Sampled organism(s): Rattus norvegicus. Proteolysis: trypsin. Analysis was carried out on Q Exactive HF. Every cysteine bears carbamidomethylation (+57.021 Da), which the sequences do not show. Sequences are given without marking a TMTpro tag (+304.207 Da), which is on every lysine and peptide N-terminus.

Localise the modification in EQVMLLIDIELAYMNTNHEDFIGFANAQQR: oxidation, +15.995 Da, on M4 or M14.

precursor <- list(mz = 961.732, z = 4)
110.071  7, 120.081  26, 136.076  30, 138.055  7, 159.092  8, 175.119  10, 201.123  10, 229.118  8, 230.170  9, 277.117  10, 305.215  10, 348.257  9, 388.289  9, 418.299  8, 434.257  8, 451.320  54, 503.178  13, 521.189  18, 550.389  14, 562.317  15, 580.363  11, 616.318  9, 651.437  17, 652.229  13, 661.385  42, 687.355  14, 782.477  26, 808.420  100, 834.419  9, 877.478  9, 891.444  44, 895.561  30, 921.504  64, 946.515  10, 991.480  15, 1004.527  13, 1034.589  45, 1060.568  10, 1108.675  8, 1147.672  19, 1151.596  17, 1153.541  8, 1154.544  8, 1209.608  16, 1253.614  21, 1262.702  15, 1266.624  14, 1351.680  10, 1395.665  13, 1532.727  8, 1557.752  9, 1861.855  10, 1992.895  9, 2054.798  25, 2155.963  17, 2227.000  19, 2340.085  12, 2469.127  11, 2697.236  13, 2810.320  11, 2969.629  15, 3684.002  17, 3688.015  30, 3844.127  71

With the modification on M4 there is a fit to b4 at 808.420, b5 at 921.504 and b6 at 1034.589; with it on M14 there is not. EQVM(+15.99)LLIDIELAYMNTNHEDFIGFANAQQR, modified at M4.

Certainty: 99%
Marked peaks:
808.42 b4
921.50 b5
1034.59 b6
891.44 y8
661.39 b3
136.08 imm(Y)
120.08 imm(F)
2227.00 y19
1147.67 b7
1151.60 y10
2155.96 y18
562.32 b2
1262.70 b8
1266.62 y11
687.36 y6
1395.67 y12
1004.53 y9
2697.24 y23
2340.09 y20
2469.13 y21
2810.32 y24
175.12 y1
305.22 whole tag
1861.86 y16
201.12 int. ID-28
616.32 y5
1992.90 y17
834.42 y7
1532.73 y13
229.12 int. ID
434.26 b1
110.07 imm(H)